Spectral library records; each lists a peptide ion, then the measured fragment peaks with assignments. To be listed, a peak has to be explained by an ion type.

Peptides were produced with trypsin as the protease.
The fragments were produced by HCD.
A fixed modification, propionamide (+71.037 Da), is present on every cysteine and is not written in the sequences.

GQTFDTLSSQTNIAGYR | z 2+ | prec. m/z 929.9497
136.076	215	Y immonium
169.060	90	b2-NH3
175.118	357	y1
186.087	235	b2
215.140	55	internal-TL
221.129	76	internal-TF-CO
249.123	86	internal-TF
269.124	184	b3-H2O
270.107	95	b3-NH3
287.135	212	b3
364.151	127	internal-TFD
395.203	176	y3
416.195	58	b4-H2O
466.241	270	y4
647.318	67	y12-NH3^2
693.372	89	y6
794.418	151	y7
922.473	140	y8
1009.504	467	y9
1096.535	999	y10
1209.610	255	y11
1310.671	287	y12
1425.698	308	y13
1572.759	119	y14
1673.809	76	y15
Reliability: very strong

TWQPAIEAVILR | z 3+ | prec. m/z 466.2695
101.071	455	Q immonium
102.055	420	E immonium
175.118	605	y1
260.139	212	a2
271.177	119	y2-NH3
282.181	249	internal-PAI
288.133	386	b2
288.203	500	y2
297.154	185	internal-QPA
401.284	730	y3
411.220	140	internal-PAIE
416.191	312	b3
500.355	513	y4
513.245	199	b4
571.393	999	y5
584.287	343	b5
682.420	152	y6-H2O
697.365	169	b6
700.436	784	y6
Reliability: very strong

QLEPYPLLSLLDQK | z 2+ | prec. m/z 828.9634
129.102	259	y1-H2O
130.086	103	y1-NH3
136.075	474	Y immonium
147.112	179	y1
183.149	171	internal-PL-CO
211.143	169	internal-PL
214.154	522	a2
224.139	258	b2-H2O
225.122	321	b2-NH3
227.102	144	internal-EP
233.128	642	internal-PY-CO
242.150	535	b2
257.162	122	y2-H2O
258.145	127	y2-NH3
261.123	173	internal-PY
275.170	182	y2
324.228	91	internal-PLL
353.181	353	b3-H2O
354.166	211	b3-NH3
371.191	543	b3
390.198	142	y3
451.220	109	b4-NH3
503.281	141	y4
703.398	364	y6
816.487	201	y7
1026.619	999	y9
1286.735	743	y11
1415.776	120	y12
Reliability: very strong

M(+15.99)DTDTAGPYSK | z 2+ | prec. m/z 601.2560
84.081	150	K-NH3 immonium
127.087	130	internal-GP-CO
129.102	192	y1-H2O
130.086	147	y1-NH3
136.075	91	Y immonium
147.112	204	y1
155.082	60	internal-GP
199.071	580	b2-CH4SO
216.133	73	y2-H2O
217.082	87	internal-DT
234.145	464	y2
235.074	54	a2
245.059	133	b2-H2O
263.069	999	b2
300.117	152	b3-CH4SO
318.146	70	internal-GPY
346.107	43	b3-H2O
348.154	50	internal-PYS
364.116	117	b3
397.204	41	y3
405.176	61	internal-GPYS
415.146	66	b4-CH4SO
479.145	62	b4
494.260	370	y4
551.282	785	y5
587.228	47	b6-CH4SO
622.318	509	y6
644.247	69	b7-CH4SO
705.354	45	y7-H2O
723.365	519	y7
820.382	62	y8-H2O
838.394	520	y8
921.437	176	y9-H2O
939.438	528	y9
1054.476	179	y10
Reliability: very strong

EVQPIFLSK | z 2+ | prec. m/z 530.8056
84.045	581	E-H2O immonium
84.081	176	K-NH3 immonium
86.097	999	L/I immonium
101.071	938	Q immonium
102.055	109	a1
120.081	414	F immonium
129.102	392	y1-H2O
130.086	104	y1-NH3
147.113	171	y1
183.149	192	internal-PI-CO
201.123	590	a2
211.108	283	b2-H2O
211.144	206	internal-PI
216.134	64	y2-H2O
228.134	115	internal-VQ
229.118	106	b2
234.145	263	y2
339.165	204	b3-H2O
347.228	200	y3
358.212	326	internal-PIF
407.744	57	y7-H2O^2
471.296	117	internal-PIFL
494.297	319	y4
558.324	70	internal-PIFLS
607.381	97	y5
704.434	638	y6
814.481	50	y7-H2O
815.471	170	y7-NH3
Reliability: very strong

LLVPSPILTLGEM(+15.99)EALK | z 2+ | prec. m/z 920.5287
129.102	194	y1-H2O
147.113	131	y1
199.180	565	a2
227.175	999	b2
298.176	90	internal-SPI
324.227	130	internal-PIL
326.243	110	b3
395.229	183	internal-PSPI
508.314	108	internal-PSPIL
665.866	179	y12^2
757.909	76	y14^2
793.373	391	y7
906.458	190	y8
1007.507	400	y9
1120.592	310	y10
1266.736	119	y12-CH4SO
1330.731	217	y12
1417.769	74	y13
1450.820	240	y14-CH4SO
1514.816	315	y14
Reliability: very strong